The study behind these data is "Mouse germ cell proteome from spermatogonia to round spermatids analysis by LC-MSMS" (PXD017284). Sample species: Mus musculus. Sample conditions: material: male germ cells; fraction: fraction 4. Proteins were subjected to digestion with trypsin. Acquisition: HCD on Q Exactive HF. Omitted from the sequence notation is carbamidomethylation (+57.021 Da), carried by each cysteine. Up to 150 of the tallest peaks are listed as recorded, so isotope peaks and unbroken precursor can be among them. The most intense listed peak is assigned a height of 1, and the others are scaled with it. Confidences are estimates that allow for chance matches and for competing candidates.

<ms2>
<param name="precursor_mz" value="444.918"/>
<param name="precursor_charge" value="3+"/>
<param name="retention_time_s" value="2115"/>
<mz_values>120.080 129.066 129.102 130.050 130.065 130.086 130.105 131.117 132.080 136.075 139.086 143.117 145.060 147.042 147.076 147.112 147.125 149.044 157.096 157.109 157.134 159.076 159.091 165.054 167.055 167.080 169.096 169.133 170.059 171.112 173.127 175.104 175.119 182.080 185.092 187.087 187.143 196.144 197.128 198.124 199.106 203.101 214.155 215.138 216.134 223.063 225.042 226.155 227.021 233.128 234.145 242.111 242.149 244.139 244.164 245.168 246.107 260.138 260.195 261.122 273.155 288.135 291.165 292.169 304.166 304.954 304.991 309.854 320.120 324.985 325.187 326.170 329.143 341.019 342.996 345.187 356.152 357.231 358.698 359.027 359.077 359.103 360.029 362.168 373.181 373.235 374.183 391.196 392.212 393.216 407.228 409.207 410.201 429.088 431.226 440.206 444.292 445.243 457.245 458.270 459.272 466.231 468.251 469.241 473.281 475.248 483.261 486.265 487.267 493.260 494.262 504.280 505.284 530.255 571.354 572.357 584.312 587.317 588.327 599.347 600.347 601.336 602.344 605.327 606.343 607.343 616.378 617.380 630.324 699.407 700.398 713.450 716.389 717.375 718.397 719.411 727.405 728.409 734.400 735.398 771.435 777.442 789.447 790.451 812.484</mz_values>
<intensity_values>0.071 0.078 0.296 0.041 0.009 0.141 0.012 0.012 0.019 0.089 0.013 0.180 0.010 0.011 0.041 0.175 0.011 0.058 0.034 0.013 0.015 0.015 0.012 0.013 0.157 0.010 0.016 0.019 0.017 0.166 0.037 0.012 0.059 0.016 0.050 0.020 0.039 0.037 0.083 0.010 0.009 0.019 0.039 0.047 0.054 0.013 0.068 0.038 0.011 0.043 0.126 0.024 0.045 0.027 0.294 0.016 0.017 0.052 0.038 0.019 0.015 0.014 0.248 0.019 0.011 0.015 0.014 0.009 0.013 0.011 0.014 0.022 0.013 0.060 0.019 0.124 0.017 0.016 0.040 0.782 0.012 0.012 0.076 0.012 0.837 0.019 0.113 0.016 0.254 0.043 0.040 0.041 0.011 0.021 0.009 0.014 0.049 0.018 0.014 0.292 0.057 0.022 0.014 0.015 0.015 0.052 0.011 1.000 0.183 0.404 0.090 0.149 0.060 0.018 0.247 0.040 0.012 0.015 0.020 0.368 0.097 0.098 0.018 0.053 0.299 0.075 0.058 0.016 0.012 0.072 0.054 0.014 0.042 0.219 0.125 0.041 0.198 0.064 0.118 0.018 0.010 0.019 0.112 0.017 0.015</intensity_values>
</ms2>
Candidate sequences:
1. RSEIIQITTGSK	99%
PTMs: none
Backbone bonds with an ion: 10 of 11
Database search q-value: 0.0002
Protein: DNA repair protein RAD51 homolog 1 (Rad51, Q08297)
Residues: 96-107
Species: Mus musculus
Matched peaks: 147.112 is y1, 234.145 is y2, 291.165 is y3, 392.212 is y4, 493.260 is y5, 606.343 is y6, 734.400 is y7, 244.139 is b2, 373.181 is b3, 486.265 is b4, 599.347 is b5, 727.405 is b6, 129.102 is y1-H2O, 130.086 is y1-NH3, 216.134 is y2-H2O, 273.155 is y3-H2O, 475.248 is y5-H2O, 588.327 is y6-H2O, 716.389 is y7-H2O, 717.375 is y7-NH3, 358.698 is y7-H2O^2, 356.152 is b3-NH3, 468.251 is b4-H2O, 469.241 is b4-NH3, 345.187 is a3, 458.270 is a4, 571.354 is a5, 699.407 is a6, 145.060 is internal GS, 159.076 is internal TG, 185.092 is internal TT-H2O, 187.143 is internal IT-CO, 197.128 is internal IT-H2O, 203.101 is internal TT, 214.155 is internal IQ-CO, 215.138 is internal IT, 242.149 is internal IQ, 246.107 is internal TGS, 292.169 is y3 13C, 374.183 is b3 13C, 393.216 is y4 13C, 459.272 is a4 13C, 487.267 is b4 13C, 494.262 is y5 13C, 572.357 is a5 13C, 600.347 is b5 13C, 607.343 is y6 13C, 728.409 is b6 13C, 735.398 is y7 13C